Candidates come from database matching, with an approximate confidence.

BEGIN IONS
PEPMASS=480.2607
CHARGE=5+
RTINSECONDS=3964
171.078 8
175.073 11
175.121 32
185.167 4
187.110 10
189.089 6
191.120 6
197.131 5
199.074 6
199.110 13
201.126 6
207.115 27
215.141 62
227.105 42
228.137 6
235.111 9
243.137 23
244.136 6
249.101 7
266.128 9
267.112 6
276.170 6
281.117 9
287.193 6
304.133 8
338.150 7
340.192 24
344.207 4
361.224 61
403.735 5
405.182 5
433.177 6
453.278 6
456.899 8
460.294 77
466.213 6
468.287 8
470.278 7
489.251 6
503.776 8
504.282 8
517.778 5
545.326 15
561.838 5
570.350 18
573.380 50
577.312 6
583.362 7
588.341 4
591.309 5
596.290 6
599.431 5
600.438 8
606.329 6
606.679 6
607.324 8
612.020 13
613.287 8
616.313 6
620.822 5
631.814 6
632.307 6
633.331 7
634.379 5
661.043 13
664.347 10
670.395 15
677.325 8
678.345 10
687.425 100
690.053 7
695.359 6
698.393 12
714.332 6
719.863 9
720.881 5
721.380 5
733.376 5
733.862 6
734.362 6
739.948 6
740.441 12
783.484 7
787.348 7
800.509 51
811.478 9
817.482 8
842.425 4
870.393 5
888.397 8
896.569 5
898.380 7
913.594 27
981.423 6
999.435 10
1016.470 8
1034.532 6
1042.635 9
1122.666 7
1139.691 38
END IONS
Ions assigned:
175.07: int(SS)
175.12: y1
199.11: int(PE-CO)
207.12: int(SF-CO)
215.14: a2
227.11: int(PE)
228.14: int(LN)
235.11: int(SF)
243.14: b2
249.10: int(EH-H2O)
266.13: int(HQ)
267.11: int(EH)
287.19: y4(2+)
338.15: int(AEH)
340.19: int(PEI)
361.22: y2
453.28: int(PEIL)
460.29: y3
466.21: int(AEHQ)
468.29: int(KPEI)
545.33: y13(3+)
561.84: y9-NH3(2+)
570.35: y9(2+)
573.38: y4
588.34: y14(3+)
612.02: y15(3+)
661.04: y16(3+)
670.40: y5-NH3
678.35: b12(2+)
687.43: y5
690.05: y17(3+)
733.86: b13-H2O(2+)
734.36: b13-H2O(2+)+i
739.95: y12-H2O(2+)
740.44: y12-NH3(2+)
783.48: y6-NH3
800.51: y6
817.48: y13(2+)
896.57: y7-NH3
913.59: y7
1042.64: y8
1122.67: y9-NH3
1139.69: y9
Proposed sequence: IESSFAEHQTKPEILNLVK[Carboxymethyl]R
Reliability: 75%
Precursor neutral mass: 2396.267 Da

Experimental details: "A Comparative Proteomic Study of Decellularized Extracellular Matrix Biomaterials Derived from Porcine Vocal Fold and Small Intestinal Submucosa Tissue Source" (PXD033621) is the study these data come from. Sample species: Sus scrofa. Experimental condition: material: small intestinal submucosa; treatment: decellularized (commercial). Digested with trypsin. The spectra were recorded on Orbitrap Fusion.